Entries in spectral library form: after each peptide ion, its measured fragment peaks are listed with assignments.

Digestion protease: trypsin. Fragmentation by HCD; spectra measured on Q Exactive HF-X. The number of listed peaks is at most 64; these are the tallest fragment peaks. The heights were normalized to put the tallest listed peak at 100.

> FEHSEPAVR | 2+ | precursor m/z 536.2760
110.073 51.3% [Imm-H]
120.082 19.2% [Imm-F]
129.104 8.6%
136.077 21.2%
141.068 3.0%
142.124 3.2%
147.115 7.9%
156.079 3.3%
158.094 6.2% [y1-NH3]
171.115 3.8% [int(AV)]
175.121 17.7% [y1]
186.090 11.8%
187.146 8.9%
197.131 5.9%
203.105 56.0%
215.142 7.7%
225.101 8.0% [int(HS)]
243.137 3.8%
246.159 3.6%
249.101 3.9% [int(EH-H2O)]
249.127 17.0% [a2]
261.128 2.9%
267.112 7.9% [int(EH)]
268.167 2.7% [int(PAV)]
277.121 5.8% [b2]
294.185 13.1%
299.066 3.7%
334.182 3.3%
336.134 3.2% [int(EHS-H2O)]
354.144 3.0% [int(EHS)]
366.171 14.5%
389.208 33.2% [y7-H2O++]
396.173 6.0% [b3-H2O]
398.214 100.0% [y7++]
414.182 18.2% [b3]
425.258 3.6% [y4-NH3]
442.283 39.3% [y4]
444.727 4.4%
453.730 11.9% [y8-H2O++]
456.196 3.3%
462.736 8.2% [y8++]
471.273 15.6%
473.226 4.1%
483.205 3.0% [b4-H2O]
491.240 5.6%
501.218 7.1% [b4]
518.267 4.3%
518.753 9.1%
519.238 7.7%
527.266 9.3% [precursor-H2O++]
571.328 17.1% [y5]
598.401 4.8%
612.248 2.8% [b5-H2O]
630.258 4.1% [b5]
658.360 66.7% [y6]
668.345 3.3%
671.393 7.5%
772.343 4.8%
786.418 7.5%
795.420 24.6% [y7]
816.469 5.2%
857.458 15.6%
887.507 4.1%
958.502 3.5%
Match confidence: 90%

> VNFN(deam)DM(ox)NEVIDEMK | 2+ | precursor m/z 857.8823
110.073 12.0%
120.083 46.1% [Imm-F]
129.104 21.5% [y1-H2O]
130.088 12.0% [y1-NH3]
136.077 8.8%
143.119 8.3%
147.115 31.7% [y1]
169.099 14.9%
185.130 7.4%
186.126 18.3% [a2]
197.095 16.7% [b2-NH3]
214.121 100.0% [b2]
228.137 15.1%
234.126 13.6% [int(NF-CO)]
262.122 10.0% [int(NF)]
278.157 37.5% [y2]
291.124 7.9%
300.933 18.3%
301.133 9.4%
309.185 32.0%
316.169 6.4%
335.149 6.4%
353.160 35.6%
361.192 12.1% [b3]
378.133 7.5% [int(FN(deam)D)]
389.189 13.7% [y3-H2O]
407.203 17.9% [y3]
443.261 17.2%
516.227 41.6%
522.229 64.2% [y4]
529.245 9.9%
587.299 6.2%
615.297 23.5%
635.315 48.5% [y5]
642.325 7.3%
646.379 20.0%
677.790 7.1% [y11++]
719.319 7.3% [y12-CH4SO++]
727.321 7.7%
734.383 31.4% [y6]
744.341 76.7%
751.326 51.7% [y12++]
758.353 9.9%
808.350 7.7% [y13++]
829.428 11.7%
839.413 7.8%
840.396 15.9%
863.427 13.5% [y7]
885.511 7.8%
977.473 22.9% [y8]
990.462 20.9%
1060.500 8.6%
1124.504 17.9% [y9]
1127.647 12.8%
1137.524 7.0%
1175.533 9.4% [b10-H2O]
1239.539 14.4% [y10]
1240.522 9.0%
1290.571 12.4% [b11-H2O]
1291.554 6.7% [b11-NH3]
1353.568 8.4%
1354.574 40.2% [y11]
1437.608 7.1% [b12]
1501.618 10.4% [y12]
Match confidence: 98%

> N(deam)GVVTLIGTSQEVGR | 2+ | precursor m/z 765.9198
110.073 8.3%
130.088 6.9%
136.077 5.1%
147.115 14.8%
175.121 4.6% [y1]
186.126 15.3%
187.146 8.4% [int(TL-CO)]
199.183 17.6% [int(LI-CO)]
201.126 7.0% [int(VT)]
215.142 5.3% [int(TL)]
227.105 5.0%
227.179 7.4% [int(LI)]
232.143 9.2% [y2]
244.132 12.2% [a3]
260.200 5.3%
272.128 41.7% [b3]
272.175 9.9%
296.201 8.1%
331.214 5.3% [y3]
343.202 9.4% [a4]
355.166 8.4%
371.197 11.9% [b4]
373.285 5.1%
437.292 4.6%
440.257 5.0%
454.234 15.5% [b5-H2O]
465.288 8.5%
468.251 16.8%
472.246 11.8% [b5]
520.325 7.7%
549.308 5.2%
567.320 31.0% [b6-H2O]
585.331 12.9% [b6]
596.310 8.5%
605.320 9.8%
633.410 6.9%
635.407 6.6%
675.351 11.7% [y6]
698.421 4.9% [b7]
776.399 18.1% [y7]
798.498 5.4%
823.455 5.5%
833.422 100.0% [y8]
853.971 7.2%
862.484 10.6%
913.509 14.8%
937.497 7.7%
946.507 63.9% [y9]
958.551 5.5%
959.551 10.7%
960.555 15.4%
977.509 29.2%
994.522 10.5%
1026.593 5.5%
1045.573 4.8%
1059.591 24.0% [y10]
1090.595 10.0%
1108.567 10.6%
1160.640 44.8% [y11]
1191.617 10.3%
1208.648 5.7%
1209.634 7.2%
1259.714 8.2% [y12]
1454.704 5.0%
Match confidence: 98%

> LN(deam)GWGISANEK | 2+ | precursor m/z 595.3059
101.073 17.3%
110.073 13.3%
120.083 100.0%
129.104 34.7% [y1-H2O]
130.088 18.3% [y1-NH3]
133.063 14.8%
136.078 35.7%
143.120 14.0%
147.115 36.6% [y1]
159.094 32.3% [Imm-W]
173.095 8.5%
175.121 15.1%
183.115 12.4%
186.126 8.9%
200.142 10.0%
201.126 17.0% [a2]
219.152 46.4%
221.131 83.6%
229.121 17.9% [b2]
247.147 11.3%
249.127 55.6%
258.148 17.0% [a3]
263.142 16.1%
267.119 15.6%
276.159 17.4% [y2]
283.147 11.5%
286.144 8.9% [b3]
359.140 12.2% [int(N(deam)GW)]
389.247 10.3%
390.203 9.0% [y3]
416.162 8.4% [int(N(deam)GWG)]
421.218 8.3%
426.217 16.8%
444.227 29.1% [y8-NH3++]
461.243 12.6% [y4]
501.251 8.4% [a5]
519.259 12.3%
529.249 8.8% [b5]
538.774 9.7%
545.303 20.2%
548.274 50.0% [y5]
554.313 8.6%
580.277 8.1%
586.813 9.8%
614.350 7.6%
630.394 8.7%
661.361 18.4% [y6]
662.354 8.4%
718.383 73.9% [y7]
740.377 26.9%
749.396 9.2%
779.417 11.9%
841.427 52.7%
878.452 15.4%
904.463 20.0% [y8]
940.496 36.1%
941.512 28.8%
942.526 41.3%
961.485 20.5% [y9]
963.499 8.2%
979.496 7.7%
1076.515 46.2% [y10]
1089.596 21.0%
1090.586 10.3%
Match confidence: 99%